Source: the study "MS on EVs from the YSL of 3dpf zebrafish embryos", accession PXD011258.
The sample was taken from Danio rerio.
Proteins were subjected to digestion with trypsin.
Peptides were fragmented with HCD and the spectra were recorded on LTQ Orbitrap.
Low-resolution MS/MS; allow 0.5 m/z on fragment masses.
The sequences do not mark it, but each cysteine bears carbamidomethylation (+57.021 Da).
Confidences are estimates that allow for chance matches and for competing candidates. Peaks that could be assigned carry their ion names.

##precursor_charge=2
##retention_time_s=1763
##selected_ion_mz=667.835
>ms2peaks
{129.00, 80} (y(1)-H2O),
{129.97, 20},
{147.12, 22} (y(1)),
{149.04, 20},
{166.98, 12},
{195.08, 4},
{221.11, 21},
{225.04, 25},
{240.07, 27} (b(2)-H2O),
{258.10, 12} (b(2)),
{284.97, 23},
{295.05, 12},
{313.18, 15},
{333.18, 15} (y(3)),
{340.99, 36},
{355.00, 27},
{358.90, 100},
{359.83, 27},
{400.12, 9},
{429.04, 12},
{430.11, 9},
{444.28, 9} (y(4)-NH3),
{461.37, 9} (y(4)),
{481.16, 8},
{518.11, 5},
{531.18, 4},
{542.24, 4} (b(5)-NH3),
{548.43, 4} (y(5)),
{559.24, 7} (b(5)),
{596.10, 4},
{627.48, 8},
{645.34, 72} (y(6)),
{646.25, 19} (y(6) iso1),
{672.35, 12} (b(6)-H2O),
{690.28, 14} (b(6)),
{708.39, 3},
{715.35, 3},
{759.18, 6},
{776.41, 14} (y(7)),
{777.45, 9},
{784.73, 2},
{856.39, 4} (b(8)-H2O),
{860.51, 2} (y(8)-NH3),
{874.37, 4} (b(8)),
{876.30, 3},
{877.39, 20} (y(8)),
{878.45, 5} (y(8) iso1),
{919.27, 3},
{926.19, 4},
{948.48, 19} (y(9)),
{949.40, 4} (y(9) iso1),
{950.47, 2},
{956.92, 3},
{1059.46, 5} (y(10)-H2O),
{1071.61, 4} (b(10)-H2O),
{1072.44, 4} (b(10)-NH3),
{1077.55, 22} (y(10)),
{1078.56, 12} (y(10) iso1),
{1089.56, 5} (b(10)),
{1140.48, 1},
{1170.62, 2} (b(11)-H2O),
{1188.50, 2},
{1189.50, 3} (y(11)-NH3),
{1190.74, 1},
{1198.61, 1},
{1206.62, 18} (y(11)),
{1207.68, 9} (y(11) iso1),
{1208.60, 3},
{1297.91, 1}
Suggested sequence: KEEATMPSQSVK
Posterior probability: 99%
Could also be: -
Chemical formula: C55H95N15O21S; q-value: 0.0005; Source protein: EH domain-containing protein 1a isoform X1 (ehd1a, A0AC58H618); Position in protein: 397-408; Organism: Danio rerio; Observed mass: 1333.655 Da; Order not fixed by the main ion series: none